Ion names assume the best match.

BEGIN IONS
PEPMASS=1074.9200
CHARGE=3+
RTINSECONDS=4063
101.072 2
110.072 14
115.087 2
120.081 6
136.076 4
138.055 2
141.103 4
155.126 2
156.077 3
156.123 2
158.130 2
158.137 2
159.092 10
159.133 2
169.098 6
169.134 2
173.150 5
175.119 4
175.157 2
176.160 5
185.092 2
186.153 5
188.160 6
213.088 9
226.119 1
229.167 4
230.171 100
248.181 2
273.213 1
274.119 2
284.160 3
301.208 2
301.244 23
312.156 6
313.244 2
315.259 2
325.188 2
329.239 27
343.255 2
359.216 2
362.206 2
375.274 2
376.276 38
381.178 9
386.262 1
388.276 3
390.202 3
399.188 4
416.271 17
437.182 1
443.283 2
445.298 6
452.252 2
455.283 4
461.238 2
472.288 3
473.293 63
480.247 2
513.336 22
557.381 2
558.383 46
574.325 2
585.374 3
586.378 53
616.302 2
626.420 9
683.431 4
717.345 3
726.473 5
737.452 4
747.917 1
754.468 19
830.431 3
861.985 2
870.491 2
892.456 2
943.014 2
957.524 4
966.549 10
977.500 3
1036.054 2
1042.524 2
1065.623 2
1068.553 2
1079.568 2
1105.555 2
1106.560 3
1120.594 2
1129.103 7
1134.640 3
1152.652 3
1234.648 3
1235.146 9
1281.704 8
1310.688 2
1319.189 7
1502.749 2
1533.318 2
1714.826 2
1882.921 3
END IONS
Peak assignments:
230.17: whole tag
473.29: b3
586.38: b4
558.38: a4
376.28: y1
329.24: b1
301.24: a1
513.34: y2
754.47: b6
416.27: b2
110.07: H immonium
159.09: W immonium
966.55: b8
213.09: int PD
1235.15: y19^2
381.18: int PAPD
626.42: y3
1281.70: y9
1129.10: y17^2
1319.19: y21^2
445.30: a3
312.16: int PDV
169.10: int PA
726.47: a6
136.08: Y immonium
683.43: b5
141.10: int PA-28
399.19: int PDVS
957.52: y6
455.28: b3-18
737.45: y4-18
388.28: a2
1152.65: b10
1134.64: b10-18
1234.65: b21^2
870.49: y5
325.19: int PVQ
185.09: int PD-28
480.25: int PAPDV
1079.57: y16^2
943.01: y14^2
274.12: int SW
1120.59: y17-17^2
1068.55: y7-17
1065.62: b9
101.07: Q immonium
1036.05: y15^2
437.18: int SWY
747.92: y11^2
Top candidate: [+229.1629]-VSGLPAPDVSWYLNGRPVQSDELHK[+229.1629]
Estimated confidence: secure
Molecular formula: C140[13C]8H230N36[15N]2O42
Mass error: +4.4 ppm
Share of listed intensity explained: 82%
Cleavages seen: 18 of 24
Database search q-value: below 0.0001
Protein match: Myotilin (Myot, Q9JIF9)
Residues: 271-295
Species: Mus musculus
Precursor neutral mass: 3221.738 Da
Residues whose order the peaks leave open: P7-D8, Y12-N14, G15-R16, P17-Q19

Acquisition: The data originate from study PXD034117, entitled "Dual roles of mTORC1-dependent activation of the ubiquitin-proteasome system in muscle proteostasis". Derived from Mus musculus. Sample details: material: skeletal muscle. Protein digestion was performed with trypsin. The experiment used Q Exactive HF as its mass spectrometer.